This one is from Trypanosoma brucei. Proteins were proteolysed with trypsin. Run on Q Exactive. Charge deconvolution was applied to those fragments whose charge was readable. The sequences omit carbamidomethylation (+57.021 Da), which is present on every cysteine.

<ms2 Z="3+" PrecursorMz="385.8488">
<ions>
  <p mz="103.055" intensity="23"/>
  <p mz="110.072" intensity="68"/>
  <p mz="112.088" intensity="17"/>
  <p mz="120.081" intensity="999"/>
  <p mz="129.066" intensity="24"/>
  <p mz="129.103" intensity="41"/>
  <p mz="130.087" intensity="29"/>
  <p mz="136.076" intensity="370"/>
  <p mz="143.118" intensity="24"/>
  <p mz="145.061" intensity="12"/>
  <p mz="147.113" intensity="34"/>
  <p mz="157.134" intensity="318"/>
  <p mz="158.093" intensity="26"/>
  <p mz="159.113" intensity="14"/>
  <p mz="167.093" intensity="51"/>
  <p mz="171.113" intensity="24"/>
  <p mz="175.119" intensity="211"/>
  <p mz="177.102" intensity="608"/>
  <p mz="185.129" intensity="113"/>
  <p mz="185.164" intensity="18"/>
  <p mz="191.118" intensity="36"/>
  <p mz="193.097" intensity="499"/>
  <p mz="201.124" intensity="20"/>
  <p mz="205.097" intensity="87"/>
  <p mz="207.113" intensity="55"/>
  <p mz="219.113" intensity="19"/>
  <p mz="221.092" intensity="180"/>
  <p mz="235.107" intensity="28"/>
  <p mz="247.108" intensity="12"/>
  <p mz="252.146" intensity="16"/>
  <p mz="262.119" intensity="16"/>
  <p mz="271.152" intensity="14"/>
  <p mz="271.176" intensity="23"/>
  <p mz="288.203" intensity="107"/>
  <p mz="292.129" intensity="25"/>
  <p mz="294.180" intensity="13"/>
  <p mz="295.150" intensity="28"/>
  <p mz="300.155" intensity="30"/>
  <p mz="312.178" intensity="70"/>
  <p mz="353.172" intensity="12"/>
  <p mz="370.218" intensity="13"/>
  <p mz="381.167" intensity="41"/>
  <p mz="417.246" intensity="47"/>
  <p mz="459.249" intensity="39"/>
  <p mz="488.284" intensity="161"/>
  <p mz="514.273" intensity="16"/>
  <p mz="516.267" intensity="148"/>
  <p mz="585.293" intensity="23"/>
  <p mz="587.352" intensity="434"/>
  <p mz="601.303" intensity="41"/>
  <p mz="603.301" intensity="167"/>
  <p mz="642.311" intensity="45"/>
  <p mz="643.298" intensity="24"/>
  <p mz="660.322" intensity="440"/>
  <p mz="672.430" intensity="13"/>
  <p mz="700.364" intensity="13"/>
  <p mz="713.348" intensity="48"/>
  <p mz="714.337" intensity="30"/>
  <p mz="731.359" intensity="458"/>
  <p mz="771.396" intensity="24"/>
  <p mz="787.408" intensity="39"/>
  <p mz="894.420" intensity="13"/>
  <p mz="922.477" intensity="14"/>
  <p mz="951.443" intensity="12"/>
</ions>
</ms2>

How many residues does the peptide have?
It has 11 residues.

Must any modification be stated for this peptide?
No, none.

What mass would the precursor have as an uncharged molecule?
The neutral mass is 1154.525 Da, from (m/z − 1.00728) × 3.

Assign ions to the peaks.
120.081 Imm-F, 177.102 a2, 193.097 internal GY-CO, 731.359 y7, 660.322 y6, 136.076 Imm-Y, 175.119 y1, 221.092 internal GY, 603.301 y5, 516.267 y4, 205.097 b2, 312.178 y2, 110.072 Imm-H, 207.113 internal YA-CO, 713.348 y7-H2O, 642.311 y6-H2O, 459.249 y3, 714.337 y7-NH3, 295.150 y2-NH3, 235.107 internal YA, 158.093 y1-NH3, 292.129 internal GYA, 643.298 y6-NH3, 129.066 internal AG, 585.293 y5-H2O, 112.088 Imm-R-NH3, 262.119 b3, 894.420 y8, 145.061 internal GS, 951.443 y9

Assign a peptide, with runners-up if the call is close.
GFGYAGSGFHR, 99%

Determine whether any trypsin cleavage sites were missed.
None present.

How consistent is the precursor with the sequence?
The calculated value is m/z 385.8492, and the resulting error is -1.0 ppm.

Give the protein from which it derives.
Peptidyl-prolyl cis-trans isomerase (Tb11.03.0250, Q387G2), residues 55 to 65.

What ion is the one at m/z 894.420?
m/z 894.420, ion y8, the last 8 residues (YAGSGFHR), charge 1+.